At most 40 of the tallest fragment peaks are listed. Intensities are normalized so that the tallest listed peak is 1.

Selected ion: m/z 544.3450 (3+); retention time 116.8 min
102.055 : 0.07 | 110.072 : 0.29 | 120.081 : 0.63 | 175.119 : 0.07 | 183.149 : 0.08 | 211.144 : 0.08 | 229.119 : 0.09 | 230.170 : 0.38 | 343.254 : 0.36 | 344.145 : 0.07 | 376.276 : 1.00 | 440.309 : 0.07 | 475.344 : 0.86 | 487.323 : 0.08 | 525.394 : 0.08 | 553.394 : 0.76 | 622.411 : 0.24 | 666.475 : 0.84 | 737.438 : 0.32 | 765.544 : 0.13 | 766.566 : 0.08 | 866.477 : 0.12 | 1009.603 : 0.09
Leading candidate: [+229.1629]-LPLIVEDFVK[+229.1629]
Estimated confidence: 0.99
Modified residues: a TMT 6/10/11-plex tag on the N-terminus and a TMT 6/10/11-plex tag on K10; Elemental formula: C73[13C]8H133N13[15N]2O19; Calculated monoisotopic mass: 1630.0111 Da; Error: +1.3 ppm; Intensity explained: 93%; Bonds covered: 9 of 9; Organism: Mus musculus
Peak assignments: imm E (102.06), imm F (120.08), internal-PL-CO (183.15), internal-PL (211.14), internal-VE (229.12), whole tag (230.17), b1+ (343.25), internal-VED (344.15), y1+ (376.28), b2+ (440.31), y2+ (475.34), a3+ (525.39), b3+ (553.39), y3+ (622.41), b4+ (666.48), y4+ (737.44), b5+ (765.54), y5+ (866.48), b7+ (1009.60)

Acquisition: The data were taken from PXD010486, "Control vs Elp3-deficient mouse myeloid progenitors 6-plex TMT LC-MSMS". Taxon: Mus musculus. FACS-sorted Lin- Sca1- Kit+ cells; RIPA lysis, methanol-chloroform precipitation, TCEP/iodoacetamide, trypsin; TMT 6-plex labelling, offline C18 reversed-phase fractionation into 10 pools; nanoLC C18, Q Exactive Plus, top-20 DDA HCD. Experimental condition: material: bone marrow myeloid progenitor cells (Lineage- Sca1- Kit+); genotypes mixed: control (Elp3 floxed) and Elp3-deficient (Elp3 floxed vav-iCre), 3 each. The digest was prepared with trypsin.